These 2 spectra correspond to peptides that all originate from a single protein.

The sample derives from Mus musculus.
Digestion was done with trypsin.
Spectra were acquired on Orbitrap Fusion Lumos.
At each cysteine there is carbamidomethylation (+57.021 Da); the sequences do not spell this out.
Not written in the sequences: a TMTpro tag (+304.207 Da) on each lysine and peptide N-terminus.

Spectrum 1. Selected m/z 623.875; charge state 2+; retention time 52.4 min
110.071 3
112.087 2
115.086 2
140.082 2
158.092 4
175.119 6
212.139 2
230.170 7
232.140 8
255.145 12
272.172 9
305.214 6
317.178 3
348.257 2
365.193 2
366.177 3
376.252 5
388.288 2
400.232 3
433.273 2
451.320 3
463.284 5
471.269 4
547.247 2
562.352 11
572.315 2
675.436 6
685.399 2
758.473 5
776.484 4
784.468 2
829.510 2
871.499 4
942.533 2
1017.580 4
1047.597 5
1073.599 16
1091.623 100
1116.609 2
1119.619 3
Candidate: ASVLTAQPR
ID confidence: 0.99
Fragment assignments:
110.071 3 ?
112.087 2 immonium R-NH3
115.086 2 ?
140.082 2 ?
158.092 4 y1-NH3
175.119 6 y1
212.139 2 ?
230.170 7 ?
232.140 8 ?
255.145 12 y2-NH3
272.172 9 y2
305.214 6 cleaved tag
317.178 3 ?
348.257 2 a1
365.193 2 ?
366.177 3 ?
376.252 5 b1
388.288 2 ?
400.232 3 y3
433.273 2 ?
451.320 3 ?
463.284 5 b2
471.269 4 y4
547.247 2 ?
562.352 11 b3
572.315 2 y5
675.436 6 b4
685.399 2 y6
758.473 5 b5-H2O
776.484 4 b5
784.468 2 y7
829.510 2 b6-H2O
871.499 4 y8
942.533 2 ?
1017.580 4 ?
1047.597 5 ?
1073.599 16 ?
1091.623 100 ?
1116.609 2 ?
1119.619 3 ?

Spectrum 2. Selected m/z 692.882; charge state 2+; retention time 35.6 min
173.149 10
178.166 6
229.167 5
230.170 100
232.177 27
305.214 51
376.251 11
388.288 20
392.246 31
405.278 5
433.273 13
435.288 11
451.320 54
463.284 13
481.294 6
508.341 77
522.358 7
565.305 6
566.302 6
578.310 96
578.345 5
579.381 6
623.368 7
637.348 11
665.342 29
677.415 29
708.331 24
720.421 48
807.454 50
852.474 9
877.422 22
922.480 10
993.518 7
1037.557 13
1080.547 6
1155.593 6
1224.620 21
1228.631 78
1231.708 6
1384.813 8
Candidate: SAN(deam)SPDGK
ID confidence: 0.99
Fragment assignments:
173.149 10 ?
178.166 6 ?
229.167 5 ?
230.170 100 ?
232.177 27 ?
305.214 51 cleaved tag
376.251 11 ?
388.288 20 ?
392.246 31 b1
405.278 5 ?
433.273 13 ?
435.288 11 a2
451.320 54 y1
463.284 13 b2
481.294 6 ?
508.341 77 y2
522.358 7 ?
565.305 6 ?
566.302 6 ?
578.310 96 b3
578.345 5 ?
579.381 6 ?
623.368 7 y3
637.348 11 a4
665.342 29 b4
677.415 29 ?
708.331 24 ?
720.421 48 y4
807.454 50 y5
852.474 9 ?
877.422 22 b6
922.480 10 y6
993.518 7 y7
1037.557 13 ?
1080.547 6 ?
1155.593 6 ?
1224.620 21 ?
1228.631 78 ?
1231.708 6 ?
1384.813 8 ?

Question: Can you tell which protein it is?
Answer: Elongation factor 2 (Eef2, P58252).

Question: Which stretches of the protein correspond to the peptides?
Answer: SANSPDGK (276-283), ASVLTAQPR (731-739).

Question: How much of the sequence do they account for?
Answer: Sequence coverage: 17/858 residues, 2%.